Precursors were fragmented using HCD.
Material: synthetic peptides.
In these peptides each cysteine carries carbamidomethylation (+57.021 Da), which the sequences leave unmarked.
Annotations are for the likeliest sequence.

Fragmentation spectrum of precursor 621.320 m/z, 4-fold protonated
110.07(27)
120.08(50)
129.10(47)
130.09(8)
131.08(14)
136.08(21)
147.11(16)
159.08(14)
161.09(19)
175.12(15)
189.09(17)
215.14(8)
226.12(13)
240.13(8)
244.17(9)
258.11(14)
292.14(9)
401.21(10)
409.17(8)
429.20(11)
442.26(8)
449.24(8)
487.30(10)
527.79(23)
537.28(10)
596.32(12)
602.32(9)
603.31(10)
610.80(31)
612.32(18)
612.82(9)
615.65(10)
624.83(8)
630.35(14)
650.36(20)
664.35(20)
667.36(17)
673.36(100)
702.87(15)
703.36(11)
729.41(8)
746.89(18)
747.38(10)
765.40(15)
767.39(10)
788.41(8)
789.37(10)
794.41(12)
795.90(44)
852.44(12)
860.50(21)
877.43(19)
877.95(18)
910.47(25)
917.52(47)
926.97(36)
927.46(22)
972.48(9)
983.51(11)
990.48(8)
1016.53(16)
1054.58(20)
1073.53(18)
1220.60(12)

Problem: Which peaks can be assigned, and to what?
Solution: imm. H = 110.07 | imm. F = 120.08 | internal SA-CO = 131.08 | imm. Y = 136.08 | internal SA = 159.08 | a2 = 161.09 | y1 = 175.12 | b2 = 189.09 | internal PGH = 292.14 | internal PGHH = 429.20 | internal AEKI = 442.26 | y12 3+ = 449.24 | y4 = 487.30 | y9 2+ = 527.79 | y10 2+ = 596.32 | y11 2+ = 624.83 | b6 = 630.35 | y5 = 650.36 | y12 2+ = 673.36 | b7 = 729.41 | y13 2+ = 746.89 | y20 3+ = 765.40 | y14-H2O 2+ = 788.41 | y21 3+ = 794.41 | y7 = 860.50 | y15 2+ = 877.43 | y8 = 917.52 | y16 2+ = 926.97 | b9-H2O = 972.48 | y17 2+ = 983.51 | y9 = 1054.58

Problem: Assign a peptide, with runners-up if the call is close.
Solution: TSAEKIVCTFPGHHGPIYALQR [0.99]